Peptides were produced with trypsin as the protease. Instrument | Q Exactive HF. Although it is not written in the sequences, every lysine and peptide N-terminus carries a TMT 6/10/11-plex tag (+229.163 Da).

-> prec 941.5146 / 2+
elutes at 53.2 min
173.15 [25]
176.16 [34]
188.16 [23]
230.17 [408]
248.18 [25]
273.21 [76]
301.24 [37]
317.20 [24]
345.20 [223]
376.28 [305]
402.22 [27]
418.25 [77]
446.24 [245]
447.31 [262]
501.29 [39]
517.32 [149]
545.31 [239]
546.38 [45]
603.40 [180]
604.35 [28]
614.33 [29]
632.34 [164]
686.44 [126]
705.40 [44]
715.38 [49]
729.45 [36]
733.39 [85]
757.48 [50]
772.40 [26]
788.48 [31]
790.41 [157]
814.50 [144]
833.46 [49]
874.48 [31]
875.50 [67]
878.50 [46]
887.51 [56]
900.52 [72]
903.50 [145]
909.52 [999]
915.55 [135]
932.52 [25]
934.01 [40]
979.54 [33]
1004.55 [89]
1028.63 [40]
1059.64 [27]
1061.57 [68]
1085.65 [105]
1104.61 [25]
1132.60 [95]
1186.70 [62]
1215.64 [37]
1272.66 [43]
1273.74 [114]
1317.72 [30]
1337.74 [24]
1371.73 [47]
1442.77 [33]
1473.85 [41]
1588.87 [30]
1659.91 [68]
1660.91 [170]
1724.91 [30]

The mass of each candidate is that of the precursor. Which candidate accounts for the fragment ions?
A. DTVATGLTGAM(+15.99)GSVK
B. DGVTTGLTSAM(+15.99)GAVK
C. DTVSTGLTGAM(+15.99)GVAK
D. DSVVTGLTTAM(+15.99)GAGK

DTVSTGLTGAM(+15.99)GVAK, listed as C. Tally of matched b and y ions: 6 for A, 8 for B, 17 for C and 2 for D.

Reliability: secure, 99%
Fragment ions:
230.17 → cleaved tag
317.20 → a1
345.20 → b1
376.28 → y1
418.25 → a2
446.24 → b2
447.31 → y2
517.32 → a3
545.31 → b3
546.38 → y3
603.40 → y4
604.35 → a4
614.33 → b4-H2O
632.34 → b4
686.44 → y5-CH4SO
705.40 → a5
715.38 → b5-H2O
733.39 → b5
757.48 → y6-CH4SO
772.40 → b6-H2O
790.41 → b6
814.50 → y7-CH4SO
875.50 → a7
878.50 → y7
903.50 → b7
909.52 → p-CH4SO++
915.55 → y8-CH4SO
932.52 → p-H2O++
979.54 → y8
1004.55 → b8
1028.63 → y9-CH4SO
1061.57 → b9
1085.65 → y10-CH4SO
1104.61 → a10
1132.60 → b10
1186.70 → y11-CH4SO
1215.64 → b11-CH4SO
1272.66 → b12-CH4SO
1273.74 → y12-CH4SO
1337.74 → y12
1371.73 → b13-CH4SO
1442.77 → b14-CH4SO
1473.85 → y14-CH4SO